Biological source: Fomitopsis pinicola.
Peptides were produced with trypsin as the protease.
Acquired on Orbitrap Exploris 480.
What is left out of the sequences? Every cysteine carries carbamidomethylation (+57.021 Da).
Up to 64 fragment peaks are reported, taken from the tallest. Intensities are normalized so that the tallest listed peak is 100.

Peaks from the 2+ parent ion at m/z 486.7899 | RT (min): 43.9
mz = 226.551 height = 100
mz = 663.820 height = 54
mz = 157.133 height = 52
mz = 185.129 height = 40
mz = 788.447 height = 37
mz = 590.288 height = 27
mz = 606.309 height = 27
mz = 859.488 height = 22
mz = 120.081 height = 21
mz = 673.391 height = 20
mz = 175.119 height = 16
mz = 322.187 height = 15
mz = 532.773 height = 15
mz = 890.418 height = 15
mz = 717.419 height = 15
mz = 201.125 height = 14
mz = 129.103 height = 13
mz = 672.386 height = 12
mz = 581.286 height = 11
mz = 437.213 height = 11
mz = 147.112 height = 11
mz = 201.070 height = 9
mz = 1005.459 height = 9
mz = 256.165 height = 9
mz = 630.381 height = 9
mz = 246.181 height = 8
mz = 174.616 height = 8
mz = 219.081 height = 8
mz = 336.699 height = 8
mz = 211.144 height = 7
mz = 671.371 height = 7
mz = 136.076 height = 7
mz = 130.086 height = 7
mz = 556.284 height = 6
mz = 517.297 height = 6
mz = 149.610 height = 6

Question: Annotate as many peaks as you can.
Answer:
129.103: y1-H2O
130.086: y1-NH3
147.112: y1
157.133: a2
185.129: b2
246.181: y2
256.165: b3
517.297: y5
630.381: y6
717.419: y7
788.447: y8
859.488: y9

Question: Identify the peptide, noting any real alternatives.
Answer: IAASLGDVVK, 99%

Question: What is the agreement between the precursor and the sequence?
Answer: Compared with the calculated m/z (486.7898), the error amounts to +0.1 ppm.

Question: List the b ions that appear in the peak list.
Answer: b2 and b3.

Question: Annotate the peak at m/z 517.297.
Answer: m/z 517.297 represents y5, namely the last 5 residues (GDVVK), charge 1+.